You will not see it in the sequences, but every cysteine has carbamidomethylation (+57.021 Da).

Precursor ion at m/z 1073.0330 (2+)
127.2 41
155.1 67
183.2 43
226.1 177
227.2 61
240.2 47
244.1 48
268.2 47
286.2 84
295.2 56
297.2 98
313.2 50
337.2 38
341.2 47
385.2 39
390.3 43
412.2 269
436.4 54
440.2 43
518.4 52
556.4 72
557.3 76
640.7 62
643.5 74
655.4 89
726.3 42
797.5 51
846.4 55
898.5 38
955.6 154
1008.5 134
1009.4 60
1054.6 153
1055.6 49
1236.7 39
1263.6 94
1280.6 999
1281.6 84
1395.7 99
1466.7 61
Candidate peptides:
- SVGPLPQADPEVGTAAHQTNR: 99%
Modifications: none
Molecular formula: C90H145N29O32
Theoretical neutral mass: 2144.0610 Da
Error: -4.5 ppm
Share of listed intensity explained: 63%
Cleavages seen: 14 of 20
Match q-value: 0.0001
Taxon: Homo sapiens
Measured neutral mass: 2144.051 Da
Order taken from the database: S1-G3, P6-Q7, P10-E11, T19-R21
Peak identities: 226.1 [b3-H2O+], 244.1 [b3+], 313.2 [a4+], 341.2 [b4+], 390.3 [y3+], 436.4 [b5-H2O+], 518.4 [y4+], 655.4 [y5+], 726.3 [y6+], 797.5 [y7+], 846.4 [y16++], 898.5 [y8+], 955.6 [y9+], 1054.6 [y10+], 1055.6 [y10+ 13C], 1263.6 [y12-NH3+], 1280.6 [y12+], 1281.6 [y12+ 13C], 1395.7 [y13+], 1466.7 [y14+]

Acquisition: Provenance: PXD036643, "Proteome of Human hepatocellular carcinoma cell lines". Material from Homo sapiens was analysed. Conditions of this sample: run type: fraction series; strain: HCCLM3; material: cultured cells; health: hepatocellular carcinoma; medium: DMEM with 10% fetal bovine serum; extract: whole-cell lysate tryptic peptides, high-pH reversed-phase fractionated; fraction: 3. Peptides were generated by digestion with trypsin. MS/MS on Q Exactive HF, fragmentation by HCD. Fragments were measured at unit resolution, so match them within 0.5 m/z.